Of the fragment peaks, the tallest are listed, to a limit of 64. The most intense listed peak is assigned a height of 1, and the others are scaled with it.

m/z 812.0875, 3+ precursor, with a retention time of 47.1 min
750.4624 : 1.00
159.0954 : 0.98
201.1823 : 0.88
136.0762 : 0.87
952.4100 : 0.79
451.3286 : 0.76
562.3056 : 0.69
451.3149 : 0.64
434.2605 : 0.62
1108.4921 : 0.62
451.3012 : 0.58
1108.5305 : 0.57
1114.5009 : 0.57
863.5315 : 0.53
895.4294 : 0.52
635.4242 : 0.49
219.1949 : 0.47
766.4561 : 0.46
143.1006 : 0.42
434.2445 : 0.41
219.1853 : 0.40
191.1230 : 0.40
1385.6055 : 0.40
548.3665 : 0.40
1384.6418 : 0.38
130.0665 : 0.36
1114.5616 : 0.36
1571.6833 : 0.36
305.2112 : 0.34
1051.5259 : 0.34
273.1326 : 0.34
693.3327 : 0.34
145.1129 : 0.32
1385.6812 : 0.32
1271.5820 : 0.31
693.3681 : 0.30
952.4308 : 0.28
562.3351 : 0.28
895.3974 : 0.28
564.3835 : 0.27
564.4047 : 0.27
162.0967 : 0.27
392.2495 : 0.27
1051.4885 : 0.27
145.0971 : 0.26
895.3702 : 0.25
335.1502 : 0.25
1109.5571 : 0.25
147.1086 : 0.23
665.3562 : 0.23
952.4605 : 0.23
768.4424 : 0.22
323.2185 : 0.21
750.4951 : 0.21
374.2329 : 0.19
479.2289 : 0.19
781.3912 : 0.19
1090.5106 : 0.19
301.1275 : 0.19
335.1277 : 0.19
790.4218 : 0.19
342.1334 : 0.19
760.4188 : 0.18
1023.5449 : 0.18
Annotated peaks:
451.31 y1
564.40 y2
635.42 y3
750.46 y4
863.53 y5
434.26 b1
562.31 b2
693.37 b3
895.40 b5
952.43 b6
1051.49 b7
1108.53 b8
1271.58 b9
1385.61 b10
1571.68 b11
1090.51 b8-H2O
665.36 a3
136.08 immonium Y
305.21 intact tag
Peptide matches:
1. (+304.21)-EQMSDGVGYNWIDALK(+304.21) (prob. 0.99)
Molecular formula: C94[13C]14H168N26[15N]2O33S; Calculated monoisotopic mass: 2433.2460 Da; Precursor error: -2.2 ppm; Bonds covered: 14 of 15; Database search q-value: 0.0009; Residues the ladder does not order: S4-D5

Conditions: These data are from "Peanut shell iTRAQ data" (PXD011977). The sample derives from Arachis hypogaea. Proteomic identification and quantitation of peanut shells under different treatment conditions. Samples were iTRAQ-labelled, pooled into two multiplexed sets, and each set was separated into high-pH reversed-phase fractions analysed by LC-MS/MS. Proteolysis was carried out with trypsin. MS instrument: TripleTOF 5600.